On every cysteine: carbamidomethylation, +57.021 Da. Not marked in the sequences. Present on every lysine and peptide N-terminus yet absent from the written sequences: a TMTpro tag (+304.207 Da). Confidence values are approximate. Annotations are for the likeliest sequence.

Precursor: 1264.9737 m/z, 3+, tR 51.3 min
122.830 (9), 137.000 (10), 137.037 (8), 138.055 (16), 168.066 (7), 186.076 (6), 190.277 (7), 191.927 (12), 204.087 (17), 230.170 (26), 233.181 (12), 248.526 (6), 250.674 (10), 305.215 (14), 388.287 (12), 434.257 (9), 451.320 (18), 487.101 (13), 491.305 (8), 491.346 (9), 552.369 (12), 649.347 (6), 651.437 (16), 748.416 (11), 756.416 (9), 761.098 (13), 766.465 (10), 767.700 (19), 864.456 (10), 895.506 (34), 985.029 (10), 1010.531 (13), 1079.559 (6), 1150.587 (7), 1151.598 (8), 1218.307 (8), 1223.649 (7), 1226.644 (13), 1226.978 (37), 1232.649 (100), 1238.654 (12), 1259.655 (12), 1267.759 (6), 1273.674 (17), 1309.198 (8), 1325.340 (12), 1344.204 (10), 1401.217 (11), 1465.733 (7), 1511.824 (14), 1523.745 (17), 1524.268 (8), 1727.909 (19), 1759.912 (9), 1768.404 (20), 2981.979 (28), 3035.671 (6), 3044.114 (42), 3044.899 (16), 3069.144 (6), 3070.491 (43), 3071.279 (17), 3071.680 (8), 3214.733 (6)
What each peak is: 451.320 is y1+ +K | 552.369 is y2+ +T | 651.437 is y3+ +V | 766.465 is y4+ +D | 895.506 is y5+ +E | 434.257 is b1+ +E | 649.347 is b3+ +TN | 748.416 is b4+ +V | 1267.759 is b6+ +SK | 1511.824 is b8+ +ED | 756.416 is b8++ | 1727.909 is b10+ +TD | 864.456 is b10++ | 1273.674 is b14++ | 1309.198 is b15++ +A | 305.215 is whole tag
What it could be:
#1 ETNVSKEDTDQEEKAS(+79.97)NEDVTK - 99%
Calculated mass: 3791.9096 Da; Backbone bonds with an ion: 13 of 21; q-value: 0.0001; Source protein: PC4 and SFRS1-interacting protein (Psip1, Q99JF8); Protein positions: 114-135; Organism: Mus musculus; Stretches of unproven order: T2-N3, S5-K6, E7-D8, T9-D10, Q11-K14, S16-N17

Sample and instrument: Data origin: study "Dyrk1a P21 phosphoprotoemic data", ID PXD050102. Source organism: Mus musculus. The study characterises knock-in mice carrying a human autism-linked Dyrk1a frameshift mutation (I48K) and tests whether early chronic lithium treatment rescues their phenotypes. Whole-brain phospho-proteomes were compared between wild-type and mutant mice, vehicle- or lithium-treated, at postnatal day 21. Only two fraction runs are deposited, so each run likely holds several conditions. Sample details: material: whole brain; time: postnatal day 21; extract: phosphopeptide immunoaffinity enrichment. The proteins were cleaved with trypsin. The instrument was Orbitrap Fusion, and the fragmentation method was HCD.